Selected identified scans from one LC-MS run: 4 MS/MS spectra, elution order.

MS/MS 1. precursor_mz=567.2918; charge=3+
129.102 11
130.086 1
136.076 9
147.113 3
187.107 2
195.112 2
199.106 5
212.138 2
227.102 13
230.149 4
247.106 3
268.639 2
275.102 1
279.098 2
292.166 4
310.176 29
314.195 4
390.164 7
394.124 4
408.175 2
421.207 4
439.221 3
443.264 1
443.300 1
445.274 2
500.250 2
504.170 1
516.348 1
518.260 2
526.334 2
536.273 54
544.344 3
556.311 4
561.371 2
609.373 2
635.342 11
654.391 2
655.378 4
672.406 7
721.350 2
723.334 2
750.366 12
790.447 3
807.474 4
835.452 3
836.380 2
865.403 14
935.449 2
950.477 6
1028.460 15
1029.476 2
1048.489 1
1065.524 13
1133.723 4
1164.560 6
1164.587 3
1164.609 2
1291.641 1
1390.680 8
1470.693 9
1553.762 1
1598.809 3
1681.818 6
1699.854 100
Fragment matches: y1 +K 147.113; y2 +Y 310.176; y3 +E 439.221; y4 +P 536.273; y4²⁺ 268.639; y5 +V 635.342; y6 +D 750.366; y7 +D 865.403; y8 +Y 1028.460; y12 1470.693; y13 +K 1598.809; b2 +TK 230.149; b4 +KS 445.274; b5 +V 544.344; b6 +Q 672.406; b7 +Y 835.452; b8 +D 950.477; b9 +D 1065.524; b10 +V 1164.587; b12 +PE 1390.680; b13 +Y 1553.762; y1-H2O 129.102; y1-NH3 130.086; y2-H2O 292.166; y3-H2O 421.207; y4-H2O 518.260; b2-H2O 212.138; b5-H2O 526.334; b6-H2O 654.391; b6-NH3 655.378; b9-NH3 1048.489; a5 516.348; a7 807.474; p 1699.854; internal SV 187.107; internal PE-CO 199.106; internal PE 227.102; internal YD 279.098; internal PEY 390.164; internal YDD 394.124; internal KSVQ 443.264; internal KKSV 443.300; immonium Y 136.076
First choice: TKKSVQYDDVPEYK - 0.99
PTMs: none; Mass error: +4.2 ppm; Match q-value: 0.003; Protein match: CD166 antigen (ALCAM, Q13740); Taxon: Homo sapiens; Measured neutral mass: 1698.854 Da

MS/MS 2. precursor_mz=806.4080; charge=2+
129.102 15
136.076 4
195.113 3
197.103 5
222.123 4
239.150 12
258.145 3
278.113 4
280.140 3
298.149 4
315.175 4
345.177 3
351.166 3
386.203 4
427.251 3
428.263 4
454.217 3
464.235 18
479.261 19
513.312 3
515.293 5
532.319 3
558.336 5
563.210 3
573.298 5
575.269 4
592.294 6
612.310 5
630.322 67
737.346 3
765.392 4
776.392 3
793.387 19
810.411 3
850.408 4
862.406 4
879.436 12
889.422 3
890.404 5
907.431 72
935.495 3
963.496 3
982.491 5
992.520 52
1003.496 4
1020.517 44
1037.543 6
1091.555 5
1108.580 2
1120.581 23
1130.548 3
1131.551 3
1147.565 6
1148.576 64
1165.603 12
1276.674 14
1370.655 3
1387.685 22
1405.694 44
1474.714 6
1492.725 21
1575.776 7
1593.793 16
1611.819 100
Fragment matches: y4 464.235; y5 +Q 592.294; y8 +YNI 982.491; b3 +GRT 315.175; b4 +L 428.263; b5 +S 515.293; b6 +D 630.322; b7 +Y 793.387; b8 +N 907.431; b8²⁺ 454.217; b9 +I 1020.517; b10 +Q 1148.576; b11 +K 1276.674; b12 +E 1405.694; b13 +S 1492.725; y5-NH3 575.269; b2-NH3 197.103; b3-NH3 298.149; b6-H2O 612.310; b8-H2O 889.422; b8-NH3 890.404; b9-NH3 1003.496; b10-H2O 1130.548; b10-NH3 1131.551; b12-H2O 1387.685; b13-H2O 1474.714; a7 765.392; a8 879.436; a9 992.520; a10 1120.581; internal KE 258.145; internal YN 278.113; internal KES 345.177; internal QKE 386.203; immonium Y 136.076
First choice: GRTLSDYNIQKEST - 0.99
PTMs: none; Mass error: +7.1 ppm; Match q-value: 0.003; Measured neutral mass: 1610.801 Da

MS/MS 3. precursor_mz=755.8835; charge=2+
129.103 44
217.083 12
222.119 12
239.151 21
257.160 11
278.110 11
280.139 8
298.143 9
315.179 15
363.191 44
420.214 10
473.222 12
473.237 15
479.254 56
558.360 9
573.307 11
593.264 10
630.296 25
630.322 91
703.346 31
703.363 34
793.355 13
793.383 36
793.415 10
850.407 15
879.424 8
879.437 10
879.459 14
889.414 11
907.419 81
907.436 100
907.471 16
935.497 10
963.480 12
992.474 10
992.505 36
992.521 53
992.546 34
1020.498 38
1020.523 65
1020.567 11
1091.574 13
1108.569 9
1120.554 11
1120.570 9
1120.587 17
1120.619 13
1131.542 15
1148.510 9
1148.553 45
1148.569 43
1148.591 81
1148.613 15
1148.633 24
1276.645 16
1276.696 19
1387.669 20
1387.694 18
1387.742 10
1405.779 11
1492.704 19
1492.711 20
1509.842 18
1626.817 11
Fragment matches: y3 +KES 363.191; b3 +GRT 315.179; b6 +LSD 630.322; b7 +Y 793.383; b8 +N 907.419; b9 +I 1020.523; b10 +Q 1148.569; b11 +K 1276.645; b12²⁺ +E 703.363; y2-H2O 217.083; y4-H2O 473.237; b8-H2O 889.414; b10-NH3 1131.542; b12-H2O 1387.694; a8 879.437; a9 992.521; a10 1120.570
First choice: GRTLSDYNIQKES - 0.99
PTMs: none; Mass error: +6.7 ppm; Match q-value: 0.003; Measured neutral mass: 1509.752 Da

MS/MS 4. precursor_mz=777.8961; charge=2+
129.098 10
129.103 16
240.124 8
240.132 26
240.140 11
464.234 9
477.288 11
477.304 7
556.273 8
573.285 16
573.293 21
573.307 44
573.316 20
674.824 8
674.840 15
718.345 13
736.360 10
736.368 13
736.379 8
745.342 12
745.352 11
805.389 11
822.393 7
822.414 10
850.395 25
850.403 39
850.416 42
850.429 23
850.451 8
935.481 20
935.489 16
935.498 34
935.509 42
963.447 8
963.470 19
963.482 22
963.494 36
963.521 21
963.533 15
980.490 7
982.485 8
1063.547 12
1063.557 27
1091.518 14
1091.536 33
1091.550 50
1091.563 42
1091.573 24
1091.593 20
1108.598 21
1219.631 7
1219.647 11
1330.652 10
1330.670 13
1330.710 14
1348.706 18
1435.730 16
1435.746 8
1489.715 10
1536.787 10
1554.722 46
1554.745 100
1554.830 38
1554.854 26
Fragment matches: y4 464.234; y8 982.485; b5 573.293; b6 +Y 736.360; b7 +N 850.403; b8 +I 963.494; b9 +Q 1091.550; b10 +K 1219.647; b11 +E 1348.706; b11²⁺ 674.840; b12 +S 1435.730; b5-NH3 556.273; b6-H2O 718.345; b11-H2O 1330.670; a7 822.414; a8 935.498; a9 1063.557
First choice: RTLSDYNIQKEST - 0.99
PTMs: none; Mass error: +5.8 ppm; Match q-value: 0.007; Measured neutral mass: 1553.778 Da

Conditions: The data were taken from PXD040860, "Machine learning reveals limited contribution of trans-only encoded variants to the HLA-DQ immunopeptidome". Material from Homo sapiens was analysed. Experimental condition: run type: fraction series; strain: IHW09084; material: HLA-homozygous B lymphoblastoid cells; medium: RPMI with 15% fetal bovine serum and sodium pyruvate; extract: HLA-DQ-bound peptides (SPVL3 antibody affinity eluate); fraction: RP-HPLC fraction 17. Protease digestion: not performed. Spectrometer: TripleTOF 5600.